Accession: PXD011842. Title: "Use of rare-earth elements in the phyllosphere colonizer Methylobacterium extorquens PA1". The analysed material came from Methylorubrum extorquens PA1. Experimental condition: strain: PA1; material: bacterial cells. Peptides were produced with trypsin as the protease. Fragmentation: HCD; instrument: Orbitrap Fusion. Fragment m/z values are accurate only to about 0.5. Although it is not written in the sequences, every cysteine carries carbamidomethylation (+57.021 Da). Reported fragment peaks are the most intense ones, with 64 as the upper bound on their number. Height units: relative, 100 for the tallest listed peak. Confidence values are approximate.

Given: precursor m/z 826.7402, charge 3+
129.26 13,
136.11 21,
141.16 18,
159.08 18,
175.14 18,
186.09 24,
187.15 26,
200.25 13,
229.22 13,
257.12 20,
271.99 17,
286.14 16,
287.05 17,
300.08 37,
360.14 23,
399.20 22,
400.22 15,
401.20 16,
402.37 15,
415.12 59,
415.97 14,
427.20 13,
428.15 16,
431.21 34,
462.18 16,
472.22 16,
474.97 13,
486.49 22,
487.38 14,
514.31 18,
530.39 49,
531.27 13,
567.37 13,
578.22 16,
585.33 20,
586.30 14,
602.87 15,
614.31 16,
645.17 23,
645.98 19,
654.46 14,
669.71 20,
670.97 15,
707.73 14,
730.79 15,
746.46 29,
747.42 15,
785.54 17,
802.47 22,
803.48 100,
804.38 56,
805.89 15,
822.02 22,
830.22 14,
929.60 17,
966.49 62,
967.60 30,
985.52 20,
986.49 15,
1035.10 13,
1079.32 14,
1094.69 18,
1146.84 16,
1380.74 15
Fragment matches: 175.14 y1 +R | 360.14 y3 +NA | 431.21 y4 +A | 530.39 y5 +V | 645.17 y6 +D | 746.46 y7 +T | 803.48 y8 +G | 966.49 y9 +Y | 1094.69 y10 +Q | 1380.74 y13 +TGQ | 300.08 b2 +LW | 415.12 b3 +D | 514.31 b4 +V | 585.33 b5 +A | 985.52 b9 | 229.22 y2-NH3 | 567.37 b5-H2O | 136.11 imm Y | 159.08 imm W | 415.97 b3 isotope | 531.27 y5 isotope | 804.38 y8 isotope | 967.60 y9 isotope | 986.49 b9 isotope
Candidates:
#1 LWDVASGQQITGQQYGTDVANAR, 99%
Elemental formula: C106H164N32O37 | Precursor error: +2.1 ppm | Share of listed intensity explained: 52% | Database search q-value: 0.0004 | Protein match: Tol-Pal system protein TolB (tolB, A0AAX3WHL1) | Location: 129-151 | Order not shown by the fragments: L1-W2, S6-Q9, T11-Q13, N21-A22